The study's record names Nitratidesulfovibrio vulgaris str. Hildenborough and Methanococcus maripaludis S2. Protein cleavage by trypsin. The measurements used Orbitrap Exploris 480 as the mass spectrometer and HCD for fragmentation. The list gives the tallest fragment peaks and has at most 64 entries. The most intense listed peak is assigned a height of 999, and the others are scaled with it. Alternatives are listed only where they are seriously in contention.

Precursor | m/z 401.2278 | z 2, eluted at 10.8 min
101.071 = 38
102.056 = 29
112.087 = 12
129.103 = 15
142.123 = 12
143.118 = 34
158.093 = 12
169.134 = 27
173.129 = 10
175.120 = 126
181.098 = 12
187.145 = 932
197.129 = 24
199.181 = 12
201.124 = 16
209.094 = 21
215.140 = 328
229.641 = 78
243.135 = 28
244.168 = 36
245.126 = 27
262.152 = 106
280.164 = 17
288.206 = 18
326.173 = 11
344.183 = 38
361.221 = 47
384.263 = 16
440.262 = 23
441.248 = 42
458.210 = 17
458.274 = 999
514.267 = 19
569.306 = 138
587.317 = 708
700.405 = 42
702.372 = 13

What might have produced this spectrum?
TLEPVSR (prob. 0.99)

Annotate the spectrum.
y1 (175.120) | y2 (262.152) | y3 (361.221) | y4 (458.274) | y4^2 (229.641) | y5 (587.317) | y6 (700.405) | b2 (215.140) | b3 (344.183) | y1-17 (158.093) | y2-17 (245.126) | y4-18 (440.262) | y4-17 (441.248) | y5-18 (569.306) | b2-18 (197.129) | b3-18 (326.173) | a2 (187.145) | int. LE (243.135) | immonium E (102.056) | immonium R-17 (112.087)

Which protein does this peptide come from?
Ferrous iron transport protein B (feoB, Q728N2, Nitratidesulfovibrio vulgaris), residues 610 to 616.

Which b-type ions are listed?
b2 and b3.